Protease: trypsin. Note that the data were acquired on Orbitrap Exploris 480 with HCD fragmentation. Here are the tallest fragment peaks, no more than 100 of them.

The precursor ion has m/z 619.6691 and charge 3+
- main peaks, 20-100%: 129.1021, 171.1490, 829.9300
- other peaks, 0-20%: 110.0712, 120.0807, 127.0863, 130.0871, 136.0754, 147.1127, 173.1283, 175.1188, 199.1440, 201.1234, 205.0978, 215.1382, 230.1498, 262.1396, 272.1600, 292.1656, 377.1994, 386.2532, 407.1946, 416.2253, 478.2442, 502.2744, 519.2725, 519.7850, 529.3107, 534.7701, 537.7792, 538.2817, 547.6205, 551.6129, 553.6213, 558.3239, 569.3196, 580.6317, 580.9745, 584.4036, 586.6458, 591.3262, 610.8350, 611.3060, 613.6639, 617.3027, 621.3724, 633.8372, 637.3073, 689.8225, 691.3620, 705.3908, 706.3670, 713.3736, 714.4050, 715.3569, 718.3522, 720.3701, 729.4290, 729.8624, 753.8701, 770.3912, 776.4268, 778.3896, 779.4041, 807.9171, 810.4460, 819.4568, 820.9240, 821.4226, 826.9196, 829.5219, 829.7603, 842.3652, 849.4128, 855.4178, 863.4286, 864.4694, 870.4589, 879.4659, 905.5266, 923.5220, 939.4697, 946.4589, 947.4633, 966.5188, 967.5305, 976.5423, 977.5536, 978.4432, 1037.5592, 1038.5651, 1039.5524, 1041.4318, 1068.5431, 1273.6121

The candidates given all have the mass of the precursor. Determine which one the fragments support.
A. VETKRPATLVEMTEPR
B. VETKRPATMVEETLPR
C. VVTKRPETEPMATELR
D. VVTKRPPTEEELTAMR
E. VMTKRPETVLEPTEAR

Choice D (VVTKRPPTEEELTAMR). Matched b and y ion counts: 3 for A, 3 for B, 11 for C, 17 for D and 2 for E.

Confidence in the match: very strong, 99%
Fragment ions:
171.1490  a2
175.1188  y1
199.1440  b2
215.1382  LT internal
230.1498  TK internal
377.1994  y3
386.2532  TKR internal
478.2442  y4
553.6213  y14 3+
569.3196  b10 2+
586.6458  y15 3+
591.3262  y5
613.6639  parent-H2O 3+
633.8372  b11 2+
637.3073  y11 2+
715.3569  y12 2+
720.3701  y6
770.3912  y13-H2O 2+
776.4268  b14 2+
779.4041  y13 2+
820.9240  y14-H2O 2+
821.4226  y14-NH3 2+
829.9300  y14 2+
849.4128  y7
870.4589  y15-H2O 2+
879.4659  y15 2+
978.4432  y8
1273.6121  y11
Likely also present: TVAFKASSALKD (2+), giving b2 201.1234, y2 262.1396, b3 272.1600, y7 691.3620, b7 705.3908, y8 819.4568, y9 966.5188, b10 976.5423, y10 1037.5592